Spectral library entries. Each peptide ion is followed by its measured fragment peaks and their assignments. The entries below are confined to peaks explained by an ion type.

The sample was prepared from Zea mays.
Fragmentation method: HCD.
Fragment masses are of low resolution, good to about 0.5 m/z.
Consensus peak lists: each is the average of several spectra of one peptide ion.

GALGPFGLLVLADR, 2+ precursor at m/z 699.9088
242.10 15 b3
299.12 11 b4
361.10 21 y3
474.23 42 y4
579.44 24 y11 2+
686.37 81 y6
687.35 20 y6 iso1
799.46 31 y7
800.45 11 y7 iso1
856.48 100 y8
857.48 38 y8 iso1
1003.55 47 y9
1100.61 80 y10
1101.61 42 y10 iso1
1157.62 66 y11
1158.63 38 y11 iso1
P(correct): 99%

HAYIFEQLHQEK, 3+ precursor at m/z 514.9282
136.09 77 imm(Y)
209.13 100 b2
372.20 74 b3
386.26 20 y3-H2O
541.32 75 y4
637.37 13 y5-NH3
654.43 36 y5
655.46 20 y5 iso1
761.44 17 b6
762.43 8 b6 iso1
765.47 24 y6-NH3
782.52 20 y6
889.47 22 b7
911.53 12 y7
1058.60 21 y8
1059.59 14 y8 iso1
P(correct): 99%